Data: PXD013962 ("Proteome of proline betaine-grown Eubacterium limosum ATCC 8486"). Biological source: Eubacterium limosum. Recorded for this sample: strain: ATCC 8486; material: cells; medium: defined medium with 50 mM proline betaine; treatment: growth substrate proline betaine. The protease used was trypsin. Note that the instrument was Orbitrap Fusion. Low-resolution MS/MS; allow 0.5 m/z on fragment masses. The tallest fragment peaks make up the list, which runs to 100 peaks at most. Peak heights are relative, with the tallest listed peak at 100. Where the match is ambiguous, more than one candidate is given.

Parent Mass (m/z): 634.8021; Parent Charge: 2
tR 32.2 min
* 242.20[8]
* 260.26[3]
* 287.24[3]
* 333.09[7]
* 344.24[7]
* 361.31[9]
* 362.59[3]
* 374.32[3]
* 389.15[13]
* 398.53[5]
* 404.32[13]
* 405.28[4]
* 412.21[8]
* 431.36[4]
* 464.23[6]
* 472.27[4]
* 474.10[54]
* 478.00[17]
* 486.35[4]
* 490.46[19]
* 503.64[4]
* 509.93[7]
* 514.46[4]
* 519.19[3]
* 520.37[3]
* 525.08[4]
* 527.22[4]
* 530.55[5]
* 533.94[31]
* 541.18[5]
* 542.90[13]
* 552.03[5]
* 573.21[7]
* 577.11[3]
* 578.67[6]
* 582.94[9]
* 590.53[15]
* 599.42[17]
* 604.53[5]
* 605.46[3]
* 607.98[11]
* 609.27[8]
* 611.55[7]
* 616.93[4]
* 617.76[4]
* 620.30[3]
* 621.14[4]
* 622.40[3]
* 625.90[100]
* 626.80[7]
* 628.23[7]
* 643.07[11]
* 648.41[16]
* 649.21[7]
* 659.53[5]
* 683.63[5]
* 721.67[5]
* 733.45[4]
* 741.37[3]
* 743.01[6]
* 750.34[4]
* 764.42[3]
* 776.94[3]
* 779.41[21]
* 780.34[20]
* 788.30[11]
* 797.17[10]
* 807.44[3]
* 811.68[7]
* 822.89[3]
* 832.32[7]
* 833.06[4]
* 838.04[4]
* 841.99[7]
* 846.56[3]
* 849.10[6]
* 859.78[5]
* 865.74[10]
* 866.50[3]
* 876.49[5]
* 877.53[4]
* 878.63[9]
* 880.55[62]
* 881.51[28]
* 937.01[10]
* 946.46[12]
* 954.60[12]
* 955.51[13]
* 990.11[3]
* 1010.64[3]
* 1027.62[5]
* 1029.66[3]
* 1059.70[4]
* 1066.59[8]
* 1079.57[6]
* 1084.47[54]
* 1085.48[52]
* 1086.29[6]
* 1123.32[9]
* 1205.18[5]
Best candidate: ALGFTMEDAWK (almost certain)
Modifications: none | Chemical formula: C58H85N13O17S | Calculated mass: 1267.5907 Da | Error: -0.8 ppm | Backbone bonds with an ion: 8 of 10 | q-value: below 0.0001 | Protein match: Aspartate--tRNA ligase (aspS, A0AAC9QTV8) | Organism: Eubacterium limosum | Observed mass: 1267.590 Da | Order not fixed by the main ion series: A9-K11
Matched peaks:
m/z 625.90: precursor-H2O 2+
m/z 880.55: y7
m/z 1084.47: y9
m/z 533.94: y9-H2O 2+
m/z 881.51: y7 iso1
m/z 779.41: y6
m/z 490.46: b5
m/z 599.42: y10 2+
m/z 648.41: y5
m/z 590.53: y10-H2O 2+
m/z 404.32: y3
m/z 389.15: b4
m/z 542.90: y9 2+
m/z 361.31: a4
m/z 1066.59: y9-H2O
m/z 242.20: b3
m/z 1027.62: y8
m/z 750.34: b7
m/z 472.27: b5-H2O
m/z 405.28: y3 iso1